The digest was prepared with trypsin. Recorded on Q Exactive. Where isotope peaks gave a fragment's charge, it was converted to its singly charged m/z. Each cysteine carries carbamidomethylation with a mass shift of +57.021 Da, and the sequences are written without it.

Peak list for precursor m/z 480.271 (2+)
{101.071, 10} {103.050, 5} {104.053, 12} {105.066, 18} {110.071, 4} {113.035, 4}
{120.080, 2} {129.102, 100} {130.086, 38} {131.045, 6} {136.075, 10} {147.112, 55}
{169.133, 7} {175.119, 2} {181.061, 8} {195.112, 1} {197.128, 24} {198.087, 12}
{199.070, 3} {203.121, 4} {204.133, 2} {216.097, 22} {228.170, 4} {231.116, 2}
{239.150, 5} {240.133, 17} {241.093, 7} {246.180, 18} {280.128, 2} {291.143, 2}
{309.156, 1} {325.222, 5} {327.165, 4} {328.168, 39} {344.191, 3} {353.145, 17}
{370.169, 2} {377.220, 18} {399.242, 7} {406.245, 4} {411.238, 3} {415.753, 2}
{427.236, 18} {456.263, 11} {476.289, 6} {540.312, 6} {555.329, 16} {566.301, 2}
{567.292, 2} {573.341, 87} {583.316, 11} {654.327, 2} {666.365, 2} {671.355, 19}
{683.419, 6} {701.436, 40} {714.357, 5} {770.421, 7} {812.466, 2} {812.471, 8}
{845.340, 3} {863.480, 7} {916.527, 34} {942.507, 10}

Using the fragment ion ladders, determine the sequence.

The precursor is at m/z 480.271, its charge is 2+, and its neutral mass is 958.527 Da.

The y ions, taken from the C-terminus, build up from water plus a proton (19.018):
y1 147.112: +128.094 = K
y2 246.180: +99.068 = V
y3 377.220: +131.040 = M
y4 476.289: +99.069 = V
y5 573.341: +97.052 = P
y6 701.436: +128.095 = K
Mass difference, last y ion to MH+: 258.10 = perhaps E + E

The b-ion series, read from the N-terminus, with a start of 1.007 (one proton):
b1 131.045: +130.038 = S with the terminal +43.01
b(n) 583.316: +452.271 = a stretch that the mass alone does not identify
b(n) 714.357: +131.041 = M
Beyond the last b ion, up to the whole peptide (MH+, less water): 227.17 = tentatively K + V, order unknown

b 131.045 plus y 701.436 differs from the neutral mass plus two protons by 128.06 = Q

Spectrum assigned to (+43.01)-SQKPVMVK (calc. 958.527 Da).

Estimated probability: 90%
Peak assignments: 147.112 -> y1 | 246.180 -> y2 | 377.220 -> y3 | 476.289 -> y4 | 573.341 -> y5 | 701.436 -> y6 | 131.045 -> b1 | 583.316 -> b5 | 714.357 -> b6 | 129.102 -> y1-H2O | 130.086 -> y1-NH3 | 228.170 -> y2-H2O | 812.471 -> y7-NH3 | 241.093 -> b2-H2O | 370.169 -> b3-NH3 | 103.050 -> a1 | 325.222 -> internal KPV | 328.168 -> internal PVM | 427.236 -> internal PVMV | 456.263 -> internal KPVM | 101.071 -> immonium Q | 104.053 -> immonium M